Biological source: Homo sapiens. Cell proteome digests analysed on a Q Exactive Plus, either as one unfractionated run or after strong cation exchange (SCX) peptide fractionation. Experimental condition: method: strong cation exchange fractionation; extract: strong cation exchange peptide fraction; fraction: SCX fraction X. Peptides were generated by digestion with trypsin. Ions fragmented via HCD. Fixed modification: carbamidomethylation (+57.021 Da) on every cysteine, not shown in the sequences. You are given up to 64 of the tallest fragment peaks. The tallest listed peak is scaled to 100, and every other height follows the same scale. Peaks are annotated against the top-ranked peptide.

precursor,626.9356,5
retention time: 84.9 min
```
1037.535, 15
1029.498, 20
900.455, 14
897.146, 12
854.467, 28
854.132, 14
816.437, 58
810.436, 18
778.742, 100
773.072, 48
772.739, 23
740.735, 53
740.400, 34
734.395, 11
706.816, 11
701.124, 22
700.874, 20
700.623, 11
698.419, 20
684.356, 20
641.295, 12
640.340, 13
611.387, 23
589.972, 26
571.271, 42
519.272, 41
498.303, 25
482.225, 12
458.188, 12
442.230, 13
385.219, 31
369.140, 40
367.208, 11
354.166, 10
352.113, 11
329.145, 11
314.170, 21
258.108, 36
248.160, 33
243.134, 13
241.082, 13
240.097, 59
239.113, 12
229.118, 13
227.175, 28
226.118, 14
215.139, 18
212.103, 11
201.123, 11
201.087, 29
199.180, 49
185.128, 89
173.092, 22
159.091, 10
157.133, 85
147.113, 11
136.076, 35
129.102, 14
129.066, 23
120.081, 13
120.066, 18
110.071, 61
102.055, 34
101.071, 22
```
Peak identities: 147.113 y1, 248.160 y2, 385.219 y3, 498.303 y4, 611.387 y5, 698.419 y6, 640.340 y11++, 740.400 y19+++, 778.742 y20+++, 816.437 y21+++, 854.132 y22+++, 897.146 y23+++, 185.128 b2, 314.170 b3, 442.230 b4, 571.271 b5, 684.356 b6, 129.102 y1-H2O, 367.208 y3-H2O, 157.133 a2, 173.092 int. AE-CO, 199.180 int. LL-CO, 201.087 int. AE, 201.123 int. SL, 215.139 int. EL-CO, 227.175 int. LL, 229.118 int. LD, 239.113 int. HT, 240.097 int. EQ-H2O, 243.134 int. EL, 258.108 int. EQ, 329.145 int. AEQ, 458.188 int. AEQE, 101.071 immonium Q, 102.055 immonium E, 110.071 immonium H, 740.735 y19+++ isotope, 854.467 y22+++ isotope
Likeliest peptide: LAEQELLDSNERVQLLHTQNTSLIHTK (confidence 99%)
Modified residues: none | Precursor error: -0.1 ppm | Explained intensity: 70% | Backbone bonds with an ion: 14 of 26 | Protein match: Myosin-3 (MYH3, P11055) | Location: 1702-1728 | Protein's organism: Homo sapiens | Residues whose order the peaks leave open: L1-A2, S9-L16, H17-T21